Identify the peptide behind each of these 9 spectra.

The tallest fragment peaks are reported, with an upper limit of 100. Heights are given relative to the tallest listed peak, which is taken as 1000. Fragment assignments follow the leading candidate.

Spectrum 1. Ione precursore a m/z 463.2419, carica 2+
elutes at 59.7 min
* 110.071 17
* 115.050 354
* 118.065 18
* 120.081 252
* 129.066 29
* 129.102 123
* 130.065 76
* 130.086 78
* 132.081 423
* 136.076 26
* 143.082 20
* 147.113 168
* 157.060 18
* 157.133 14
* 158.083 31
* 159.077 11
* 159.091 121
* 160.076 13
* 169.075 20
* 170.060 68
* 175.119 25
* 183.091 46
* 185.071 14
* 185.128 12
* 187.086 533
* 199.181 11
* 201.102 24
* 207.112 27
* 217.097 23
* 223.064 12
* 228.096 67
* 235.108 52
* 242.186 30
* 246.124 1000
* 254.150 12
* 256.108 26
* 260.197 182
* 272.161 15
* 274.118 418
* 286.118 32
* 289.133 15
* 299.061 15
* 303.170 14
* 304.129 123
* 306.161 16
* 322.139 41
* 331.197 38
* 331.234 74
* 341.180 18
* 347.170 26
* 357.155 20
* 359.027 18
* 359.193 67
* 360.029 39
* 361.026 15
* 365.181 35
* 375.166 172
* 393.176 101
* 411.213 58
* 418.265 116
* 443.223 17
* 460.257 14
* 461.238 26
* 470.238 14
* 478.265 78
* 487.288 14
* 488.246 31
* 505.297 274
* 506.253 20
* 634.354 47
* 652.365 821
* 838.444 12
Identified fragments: 246.124 is a2 | 652.365 is y6 | 274.118 is b2 | 505.297 is y5 | 120.081 is imm F | 260.197 is y2 | 147.113 is y1 | 304.129 is internal FSS-H2O | 129.102 is y1-H2O | 159.091 is imm W | 418.265 is y4 | 393.176 is internal FSSA | 130.086 is y1-NH3 | 331.234 is y3 | 359.193 is internal SSAL | 411.213 is y7-NH3 2+ | 235.108 is internal FS | 634.354 is y6-H2O | 322.139 is internal FSS | 242.186 is y2-H2O | 207.112 is internal FS-CO | 256.108 is b2-H2O | 217.097 is internal FS-H2O | 272.161 is internal SAL | 157.133 is internal AL-CO | 487.288 is y5-H2O | 838.444 is y7 | 254.150 is internal SAL-H2O | 185.128 is internal AL | 159.077 is internal SA
Best candidate: SWFSSALK
Confidence in the match: 0.99
Not ruled out: none found

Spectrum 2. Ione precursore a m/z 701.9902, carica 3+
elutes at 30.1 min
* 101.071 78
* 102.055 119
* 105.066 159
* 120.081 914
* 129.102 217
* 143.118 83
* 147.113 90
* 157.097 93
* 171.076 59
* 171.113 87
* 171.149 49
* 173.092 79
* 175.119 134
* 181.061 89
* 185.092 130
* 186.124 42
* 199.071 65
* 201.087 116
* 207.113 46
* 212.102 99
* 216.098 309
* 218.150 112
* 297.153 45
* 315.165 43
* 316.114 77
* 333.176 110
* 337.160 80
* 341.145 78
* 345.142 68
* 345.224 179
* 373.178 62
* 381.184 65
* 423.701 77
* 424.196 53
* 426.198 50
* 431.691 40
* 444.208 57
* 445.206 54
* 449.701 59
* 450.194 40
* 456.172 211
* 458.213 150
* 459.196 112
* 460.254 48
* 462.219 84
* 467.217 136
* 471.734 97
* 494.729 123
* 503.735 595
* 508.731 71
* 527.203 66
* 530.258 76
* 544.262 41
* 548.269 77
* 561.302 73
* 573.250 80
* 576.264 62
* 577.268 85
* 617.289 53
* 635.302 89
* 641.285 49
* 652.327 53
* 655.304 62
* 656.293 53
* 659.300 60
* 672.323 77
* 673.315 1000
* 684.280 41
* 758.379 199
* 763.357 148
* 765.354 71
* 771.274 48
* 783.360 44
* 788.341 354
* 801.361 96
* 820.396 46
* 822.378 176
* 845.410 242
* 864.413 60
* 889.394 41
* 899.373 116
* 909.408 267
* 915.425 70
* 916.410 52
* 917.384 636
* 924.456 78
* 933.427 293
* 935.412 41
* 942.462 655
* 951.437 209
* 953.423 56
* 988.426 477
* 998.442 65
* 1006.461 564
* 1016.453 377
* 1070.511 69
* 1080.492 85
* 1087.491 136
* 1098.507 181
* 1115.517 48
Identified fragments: 120.081 is imm F | 942.462 is y10-CH4SO | 503.735 is y10 2+ | 1006.461 is y10 | 933.427 is b10-H2O | 909.408 is y9 | 845.410 is y9-CH4SO | 951.437 is b10 | 758.379 is y8-CH4SO | 1098.507 is b11 | 345.224 is y3 | 822.378 is y8 | 763.357 is b8 | 467.217 is b10-H2O 2+ | 175.119 is y1 | 494.729 is y10-H2O 2+ | 471.734 is y10-CH4SO 2+ | 635.302 is b7 | 577.268 is y11 2+ | 1080.492 is b11-H2O | 101.071 is imm Q | 548.269 is b6 | 423.701 is b9-H2O 2+ | 530.258 is b6-H2O | 561.302 is y5 | 765.354 is y7 | 1070.511 is a11 | 373.178 is b8-H2O 2+ | 864.413 is b9 | 444.208 is b5-NH3 | 424.196 is b9-NH3 2+ | 617.289 is b7-H2O | 916.410 is y18 2+ | 460.254 is y4 | 186.124 is b2
Best candidate: KGSTSSSQTSFPSGGM[+15.9949]TDAVR
Confidence in the match: 0.99
Not ruled out: none found

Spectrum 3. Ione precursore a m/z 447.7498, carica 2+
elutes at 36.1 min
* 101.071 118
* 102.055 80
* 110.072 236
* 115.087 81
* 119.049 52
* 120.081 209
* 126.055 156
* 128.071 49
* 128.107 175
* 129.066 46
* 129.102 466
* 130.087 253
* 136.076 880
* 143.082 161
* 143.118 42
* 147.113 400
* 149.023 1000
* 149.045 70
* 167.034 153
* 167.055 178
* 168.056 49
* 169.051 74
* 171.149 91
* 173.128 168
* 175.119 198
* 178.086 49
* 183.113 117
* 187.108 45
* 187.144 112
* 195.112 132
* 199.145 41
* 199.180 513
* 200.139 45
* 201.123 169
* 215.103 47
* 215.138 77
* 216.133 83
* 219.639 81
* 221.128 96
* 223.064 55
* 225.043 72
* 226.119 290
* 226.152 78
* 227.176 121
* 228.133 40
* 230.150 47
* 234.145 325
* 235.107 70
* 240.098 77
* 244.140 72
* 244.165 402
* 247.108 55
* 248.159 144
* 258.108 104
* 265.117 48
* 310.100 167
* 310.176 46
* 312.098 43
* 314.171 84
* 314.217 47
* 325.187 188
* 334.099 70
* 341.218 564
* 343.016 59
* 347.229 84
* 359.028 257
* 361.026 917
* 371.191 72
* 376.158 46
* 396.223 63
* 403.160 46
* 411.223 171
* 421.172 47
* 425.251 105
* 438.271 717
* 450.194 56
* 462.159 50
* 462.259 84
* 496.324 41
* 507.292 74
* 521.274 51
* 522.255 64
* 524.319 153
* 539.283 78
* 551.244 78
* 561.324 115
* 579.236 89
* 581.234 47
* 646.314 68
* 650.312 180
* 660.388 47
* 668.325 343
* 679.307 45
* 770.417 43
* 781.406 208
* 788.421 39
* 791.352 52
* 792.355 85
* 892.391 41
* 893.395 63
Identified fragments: 136.076 is imm Y | 199.180 is a2 | 129.102 is y1-H2O | 147.113 is y1 | 668.325 is y5 | 130.087 is y1-NH3 | 781.406 is y6 | 650.312 is y5-H2O | 411.223 is y3 | 248.159 is y2 | 227.176 is b2 | 101.071 is imm Q | 102.055 is imm E | 539.283 is y4 | 371.191 is internal LEQ | 522.255 is y4-NH3 | 521.274 is y4-H2O | 421.172 is internal EQY | 230.150 is y2-H2O | 403.160 is internal EQY-H2O
Best candidate: LLEQYTK
Confidence in the match: 0.99
Not ruled out: none found

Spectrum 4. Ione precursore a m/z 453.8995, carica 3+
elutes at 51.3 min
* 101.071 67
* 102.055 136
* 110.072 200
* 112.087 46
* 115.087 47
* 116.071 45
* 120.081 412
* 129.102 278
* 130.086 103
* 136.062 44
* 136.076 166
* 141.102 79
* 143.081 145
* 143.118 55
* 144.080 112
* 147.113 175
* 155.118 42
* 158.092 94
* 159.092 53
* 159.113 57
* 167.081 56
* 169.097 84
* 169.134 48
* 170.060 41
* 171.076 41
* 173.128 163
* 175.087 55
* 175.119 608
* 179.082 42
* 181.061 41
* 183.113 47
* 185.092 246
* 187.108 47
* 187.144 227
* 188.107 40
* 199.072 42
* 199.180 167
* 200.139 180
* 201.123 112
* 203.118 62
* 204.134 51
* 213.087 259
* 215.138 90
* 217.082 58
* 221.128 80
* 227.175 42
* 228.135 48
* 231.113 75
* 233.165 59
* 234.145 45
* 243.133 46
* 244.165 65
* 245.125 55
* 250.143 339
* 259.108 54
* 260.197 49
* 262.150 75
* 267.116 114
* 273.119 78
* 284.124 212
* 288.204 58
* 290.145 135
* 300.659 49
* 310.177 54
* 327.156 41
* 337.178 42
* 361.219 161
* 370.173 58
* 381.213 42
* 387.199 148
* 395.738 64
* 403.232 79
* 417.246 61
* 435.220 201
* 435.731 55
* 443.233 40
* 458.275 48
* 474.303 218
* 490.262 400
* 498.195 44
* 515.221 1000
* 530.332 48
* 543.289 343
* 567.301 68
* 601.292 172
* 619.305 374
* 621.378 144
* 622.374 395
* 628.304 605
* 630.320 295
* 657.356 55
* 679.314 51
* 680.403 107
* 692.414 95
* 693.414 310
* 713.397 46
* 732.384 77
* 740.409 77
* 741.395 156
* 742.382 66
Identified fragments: 515.221 is b4 | 175.119 is y1 | 628.304 is b5 | 490.262 is y4 | 619.305 is y5 | 601.292 is y5-H2O | 741.395 is b6 | 102.055 is imm E | 290.145 is y2 | 158.092 is y1-NH3 | 403.232 is y3 | 273.119 is y2-NH3 | 732.384 is y6 | 713.397 is a6 | 112.087 is imm R-NH3 | 498.195 is b4-NH3
Best candidate: NREDILESLDR
Confidence in the match: 0.99
Not ruled out: none found

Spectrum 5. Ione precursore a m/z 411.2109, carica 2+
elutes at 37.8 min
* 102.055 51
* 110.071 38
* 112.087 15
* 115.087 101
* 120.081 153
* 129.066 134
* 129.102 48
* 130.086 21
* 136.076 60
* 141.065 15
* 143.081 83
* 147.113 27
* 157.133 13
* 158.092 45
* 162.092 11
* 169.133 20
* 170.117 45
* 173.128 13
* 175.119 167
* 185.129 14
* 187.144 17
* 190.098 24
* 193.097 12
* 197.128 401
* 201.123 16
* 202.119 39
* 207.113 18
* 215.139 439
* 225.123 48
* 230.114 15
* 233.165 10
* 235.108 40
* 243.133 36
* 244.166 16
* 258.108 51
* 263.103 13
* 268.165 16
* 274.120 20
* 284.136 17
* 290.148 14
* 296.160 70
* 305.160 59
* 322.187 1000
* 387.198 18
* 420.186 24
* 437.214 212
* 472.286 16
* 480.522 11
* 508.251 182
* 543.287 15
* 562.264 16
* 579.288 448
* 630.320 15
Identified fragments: 322.187 is y2 | 579.288 is y5 | 215.139 is a2 | 437.214 is y3 | 508.251 is y4 | 175.119 is y1 | 120.081 is imm F | 115.087 is internal AA-CO | 143.081 is internal AA | 296.160 is b3-H2O | 305.160 is y2-NH3 | 102.055 is a1 | 258.108 is internal AAD | 225.123 is b2-H2O | 158.092 is y1-NH3 | 235.108 is internal DF-CO | 243.133 is b2 | 420.186 is y3-NH3 | 562.264 is y5-NH3 | 112.087 is imm R-NH3 | 185.129 is internal IA | 290.148 is y5 2+ | 157.133 is internal IA-CO | 263.103 is internal DF
Best candidate: EIAADFR
Confidence in the match: 0.99
Not ruled out: none found

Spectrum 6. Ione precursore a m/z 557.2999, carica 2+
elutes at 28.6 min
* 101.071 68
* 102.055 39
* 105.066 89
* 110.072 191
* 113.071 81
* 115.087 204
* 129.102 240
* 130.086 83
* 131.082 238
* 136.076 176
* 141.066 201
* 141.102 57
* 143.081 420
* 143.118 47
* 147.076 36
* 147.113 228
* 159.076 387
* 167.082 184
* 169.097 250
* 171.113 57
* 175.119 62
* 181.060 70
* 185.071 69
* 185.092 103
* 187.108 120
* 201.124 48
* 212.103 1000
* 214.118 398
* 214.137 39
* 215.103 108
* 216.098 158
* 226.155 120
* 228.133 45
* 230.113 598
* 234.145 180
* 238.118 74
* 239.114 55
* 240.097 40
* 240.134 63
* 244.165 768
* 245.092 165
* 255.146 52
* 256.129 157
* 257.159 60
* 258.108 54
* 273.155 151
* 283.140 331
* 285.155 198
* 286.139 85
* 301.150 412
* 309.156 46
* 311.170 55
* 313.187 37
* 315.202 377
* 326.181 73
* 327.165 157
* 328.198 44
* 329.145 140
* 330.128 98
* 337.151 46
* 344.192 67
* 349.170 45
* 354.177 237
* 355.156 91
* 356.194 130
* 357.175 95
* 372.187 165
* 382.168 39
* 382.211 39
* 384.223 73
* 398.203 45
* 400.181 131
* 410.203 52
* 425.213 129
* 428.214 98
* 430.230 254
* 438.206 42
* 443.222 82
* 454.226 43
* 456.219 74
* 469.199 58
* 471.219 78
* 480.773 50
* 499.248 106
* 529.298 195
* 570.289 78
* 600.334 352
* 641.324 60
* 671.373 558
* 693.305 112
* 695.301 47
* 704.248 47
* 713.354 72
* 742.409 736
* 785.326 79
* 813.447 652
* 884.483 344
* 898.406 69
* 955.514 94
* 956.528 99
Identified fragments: 212.103 is b3-H2O | 244.165 is y2 | 742.409 is y8 | 813.447 is y9 | 230.113 is b3 | 671.373 is y7 | 143.081 is internal AA | 301.150 is b4 | 214.118 is internal AAA | 159.076 is b2 | 315.202 is y3 | 600.334 is y6 | 884.483 is y10 | 283.140 is b4-H2O | 430.230 is y4 | 169.097 is internal AP | 129.102 is y1-H2O | 131.082 is a2 | 354.177 is b5-H2O | 147.113 is y1 | 115.087 is internal AA-CO | 141.066 is b2-H2O | 285.155 is internal AAAA | 529.298 is y5 | 372.187 is b5 | 273.155 is a4 | 425.213 is b6-H2O | 187.108 is internal VD-CO | 226.155 is y2-H2O | 215.103 is internal VD | 357.175 is internal AAVD | 955.514 is y11 | 286.139 is internal AVD | 130.086 is y1-NH3 | 443.222 is b6 | 344.192 is a5 | 141.102 is internal AP-CO | 171.113 is internal AV | 143.118 is internal AV-CO | 313.187 is internal AAAV
Best candidate: ASAAAAAAVDAPK
Confidence in the match: 0.99
Not ruled out: none found

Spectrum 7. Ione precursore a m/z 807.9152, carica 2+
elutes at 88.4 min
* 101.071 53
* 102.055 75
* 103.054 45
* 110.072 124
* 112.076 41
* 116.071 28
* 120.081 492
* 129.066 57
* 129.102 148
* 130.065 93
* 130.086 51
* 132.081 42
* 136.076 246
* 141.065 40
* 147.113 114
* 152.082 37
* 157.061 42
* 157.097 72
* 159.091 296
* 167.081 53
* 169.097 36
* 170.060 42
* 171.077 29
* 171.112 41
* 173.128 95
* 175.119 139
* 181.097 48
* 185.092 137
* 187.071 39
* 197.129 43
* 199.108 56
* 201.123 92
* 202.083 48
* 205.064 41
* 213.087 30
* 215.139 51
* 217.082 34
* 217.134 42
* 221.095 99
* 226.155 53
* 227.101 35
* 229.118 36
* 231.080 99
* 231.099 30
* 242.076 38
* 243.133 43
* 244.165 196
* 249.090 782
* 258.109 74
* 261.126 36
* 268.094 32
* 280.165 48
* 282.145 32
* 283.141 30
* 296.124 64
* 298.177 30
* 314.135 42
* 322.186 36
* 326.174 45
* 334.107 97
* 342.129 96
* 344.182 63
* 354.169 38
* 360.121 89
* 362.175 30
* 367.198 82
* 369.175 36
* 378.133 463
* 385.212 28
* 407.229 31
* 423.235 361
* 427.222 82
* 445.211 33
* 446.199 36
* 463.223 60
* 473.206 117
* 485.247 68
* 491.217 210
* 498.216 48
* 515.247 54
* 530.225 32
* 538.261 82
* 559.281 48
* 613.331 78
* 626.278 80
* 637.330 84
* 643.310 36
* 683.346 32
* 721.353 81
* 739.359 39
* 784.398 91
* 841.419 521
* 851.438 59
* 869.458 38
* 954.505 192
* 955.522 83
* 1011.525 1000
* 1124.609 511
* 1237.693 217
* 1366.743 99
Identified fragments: 1011.525 is y9 | 249.090 is b2 | 841.419 is y7 | 1124.609 is y10 | 120.081 is imm F | 378.133 is b3 | 423.235 is y3 | 1237.693 is y11 | 491.217 is b4 | 954.505 is y8 | 175.119 is y1 | 185.092 is b2-CH4SO | 473.206 is b4-H2O | 231.080 is b2-H2O | 1366.743 is y12 | 221.095 is a2 | 784.398 is y6 | 360.121 is b3-H2O | 637.330 is y5 | 538.261 is y4 | 427.222 is b4-CH4SO | 102.055 is imm E | 344.182 is internal TEL | 463.223 is a4 | 215.139 is internal EL-CO | 243.133 is internal EL | 314.135 is b3-CH4SO | 171.112 is internal LG | 643.310 is b6-H2O | 322.186 is y2 | 217.082 is internal DT | 231.099 is internal TE | 213.087 is internal TE-H2O
Best candidate: M[+15.9949]TELLGLGFVDTFR
Confidence in the match: 0.99
Not ruled out: none found

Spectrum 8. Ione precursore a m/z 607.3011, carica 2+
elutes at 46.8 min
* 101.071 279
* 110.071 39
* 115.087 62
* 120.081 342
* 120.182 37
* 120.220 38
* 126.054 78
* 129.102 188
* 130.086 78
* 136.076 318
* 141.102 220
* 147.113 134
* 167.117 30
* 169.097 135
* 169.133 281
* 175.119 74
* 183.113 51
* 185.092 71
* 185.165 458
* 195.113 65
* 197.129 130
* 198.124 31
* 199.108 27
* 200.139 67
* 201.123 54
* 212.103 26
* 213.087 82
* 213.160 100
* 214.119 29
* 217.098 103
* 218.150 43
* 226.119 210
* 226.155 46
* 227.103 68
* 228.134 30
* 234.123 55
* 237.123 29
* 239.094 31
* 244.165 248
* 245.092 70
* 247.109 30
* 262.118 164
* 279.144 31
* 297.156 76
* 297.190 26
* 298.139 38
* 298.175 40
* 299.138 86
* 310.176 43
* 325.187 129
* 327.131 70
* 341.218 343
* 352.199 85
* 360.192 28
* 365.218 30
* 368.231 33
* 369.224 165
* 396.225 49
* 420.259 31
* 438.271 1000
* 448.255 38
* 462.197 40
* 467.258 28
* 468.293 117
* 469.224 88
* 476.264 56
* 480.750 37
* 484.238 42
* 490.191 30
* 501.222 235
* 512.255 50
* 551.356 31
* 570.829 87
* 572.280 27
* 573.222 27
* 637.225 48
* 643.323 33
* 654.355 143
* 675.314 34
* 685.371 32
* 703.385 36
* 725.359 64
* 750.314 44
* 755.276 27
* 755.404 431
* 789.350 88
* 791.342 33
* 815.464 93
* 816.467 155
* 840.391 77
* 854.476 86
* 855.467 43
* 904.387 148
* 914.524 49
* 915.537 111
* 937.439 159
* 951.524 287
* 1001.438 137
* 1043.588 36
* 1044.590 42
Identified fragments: 185.165 is a2 | 120.081 is imm F | 136.076 is imm Y | 501.222 is y8 2+ | 129.102 is y1-H2O | 937.439 is y8-CH4SO | 904.387 is y7 | 1001.438 is y8 | 147.113 is y1 | 213.160 is b2 | 469.224 is y8-CH4SO 2+ | 789.350 is y6 | 130.086 is y1-NH3 | 840.391 is y7-CH4SO | 327.131 is internal PDN | 200.139 is y2-H2O | 725.359 is y6-CH4SO | 201.123 is y2-NH3 | 512.255 is y4 | 637.225 is internal PDNYM[+15.9949] | 218.150 is y2 | 448.255 is y4-CH4SO | 675.314 is y5 | 490.191 is internal PDNY | 365.218 is y3
Best candidate: IVPDNYM[+15.9949]FAK
Confidence in the match: 0.99
Not ruled out: none found

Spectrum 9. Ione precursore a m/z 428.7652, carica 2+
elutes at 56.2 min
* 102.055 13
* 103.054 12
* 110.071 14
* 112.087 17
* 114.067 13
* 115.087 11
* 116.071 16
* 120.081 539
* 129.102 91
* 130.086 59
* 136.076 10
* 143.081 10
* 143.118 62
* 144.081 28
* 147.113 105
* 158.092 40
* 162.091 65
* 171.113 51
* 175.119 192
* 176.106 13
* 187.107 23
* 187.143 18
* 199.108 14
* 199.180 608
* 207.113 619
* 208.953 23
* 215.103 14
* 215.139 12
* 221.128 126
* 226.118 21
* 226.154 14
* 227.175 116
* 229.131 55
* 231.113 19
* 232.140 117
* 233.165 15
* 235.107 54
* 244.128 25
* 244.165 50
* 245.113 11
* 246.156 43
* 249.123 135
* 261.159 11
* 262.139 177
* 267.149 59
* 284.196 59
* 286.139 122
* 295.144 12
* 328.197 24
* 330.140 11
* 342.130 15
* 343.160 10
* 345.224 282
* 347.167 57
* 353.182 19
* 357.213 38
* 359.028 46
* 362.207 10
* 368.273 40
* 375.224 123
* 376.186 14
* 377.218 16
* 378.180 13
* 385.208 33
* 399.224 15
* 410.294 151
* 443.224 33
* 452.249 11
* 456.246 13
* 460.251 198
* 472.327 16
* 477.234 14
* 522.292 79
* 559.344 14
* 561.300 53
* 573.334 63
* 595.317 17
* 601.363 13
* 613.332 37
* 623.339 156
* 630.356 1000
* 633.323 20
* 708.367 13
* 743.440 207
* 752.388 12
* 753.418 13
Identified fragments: 630.356 is y6 | 199.180 is a2 | 345.224 is y3 | 743.440 is y7 | 460.251 is y4 | 175.119 is y1 | 286.139 is internal GID | 227.175 is b2 | 573.334 is y5 | 143.118 is internal LG-CO | 284.196 is b3 | 229.131 is y2-NH3 | 171.113 is internal LG | 246.156 is y2 | 158.092 is y1-NH3 | 613.332 is y6-NH3 | 385.208 is internal GIDV | 443.224 is y4-NH3 | 328.197 is y3-NH3 | 187.107 is internal DV-CO | 112.087 is imm R-NH3 | 399.224 is internal LGID | 215.103 is internal DV
Best candidate: LLGIDVAR
Confidence in the match: 0.99
Not ruled out: none found

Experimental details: The analysed material came from Drosophila melanogaster. enzyme=trypsin. Instrument: Q Exactive; fragmentation: HCD.